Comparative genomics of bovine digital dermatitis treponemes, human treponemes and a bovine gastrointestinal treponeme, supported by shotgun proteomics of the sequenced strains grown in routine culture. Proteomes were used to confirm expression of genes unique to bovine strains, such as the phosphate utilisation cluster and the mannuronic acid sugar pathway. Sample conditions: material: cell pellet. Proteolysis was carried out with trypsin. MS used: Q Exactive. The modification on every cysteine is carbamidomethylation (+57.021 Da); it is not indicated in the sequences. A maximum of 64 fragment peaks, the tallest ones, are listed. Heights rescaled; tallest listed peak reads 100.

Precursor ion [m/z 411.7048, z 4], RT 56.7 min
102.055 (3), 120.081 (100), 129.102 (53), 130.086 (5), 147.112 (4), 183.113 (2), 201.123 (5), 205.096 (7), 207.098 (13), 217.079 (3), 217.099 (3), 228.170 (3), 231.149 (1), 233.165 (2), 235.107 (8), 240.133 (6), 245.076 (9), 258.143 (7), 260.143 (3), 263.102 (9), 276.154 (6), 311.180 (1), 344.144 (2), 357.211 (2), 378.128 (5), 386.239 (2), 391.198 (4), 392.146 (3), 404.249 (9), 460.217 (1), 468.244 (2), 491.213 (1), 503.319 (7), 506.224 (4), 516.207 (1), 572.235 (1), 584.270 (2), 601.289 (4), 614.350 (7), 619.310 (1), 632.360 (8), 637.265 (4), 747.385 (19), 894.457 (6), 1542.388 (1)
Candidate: MKFDDLFDEVKEK (99%)
Molecular formula: C74H114N16O24S
Calculated mass: 1642.7913 Da
Precursor mass error: -0.7 ppm
Matched intensity: 84%
Backbone bonds with an ion: 9 of 12
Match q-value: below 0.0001
From protein: Pyruvate, phosphate dikinase (HMPREF9195_01459, A0AA87NQM2)
Precursor neutral mass: 1642.790 Da
Order not fixed by the main ion series: M1-K2, F3-D5
Interpreted peaks: y_1 +K (147.112), y_2 +E (276.154), y_3 +K (404.249), y_4 +V (503.319), y_5 +E (632.360), y_6 +D (747.385), y_7 +F (894.457), b_2 +MK (260.143), b_5 +FDD (637.265), y_1-H2O (129.102), y_1-NH3 (130.086), y_2-H2O (258.143), y_3-H2O (386.239), y_5-H2O (614.350), internal VK (228.170), internal FD-CO (235.107), internal DE (245.076), internal FD (263.102), internal DDL (344.144), internal EVK (357.211), internal FDD (378.128), internal KFD (391.198), internal FDE (392.146), internal FDDL (491.213), internal KFDD (506.224), Imm-E (102.055), Imm-F (120.081)